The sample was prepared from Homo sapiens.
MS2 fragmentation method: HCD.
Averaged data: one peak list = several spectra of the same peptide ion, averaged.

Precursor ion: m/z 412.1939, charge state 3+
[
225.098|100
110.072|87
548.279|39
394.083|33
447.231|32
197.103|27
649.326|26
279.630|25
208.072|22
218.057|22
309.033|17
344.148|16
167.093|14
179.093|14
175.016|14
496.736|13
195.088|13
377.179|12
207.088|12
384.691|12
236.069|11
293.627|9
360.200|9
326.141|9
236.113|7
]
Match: SHHSHTTSQGR (high, 99%)
Theoretical neutral mass: 1233.5599 Da
Share of listed intensity explained: 66%
Source protein: Filaggrin (FLG, P20930)
Order not fixed by the main ion series: S1-H2, H3-H5, Q9-R11
Marked peaks: y(3) at 360.200 | y(4) at 447.231 | y(5) at 548.279 | y(6) at 649.326 | b(2) at 225.098 | b(5)^2 at 293.627 | b(6)^2 at 344.148 | y(7)-H2O^2 at 384.691 | y(9)-H2O^2 at 496.736 | b(2)-H2O at 207.088 | a(2) at 197.103 | int(SHT) at 326.141 | Imm-H at 110.072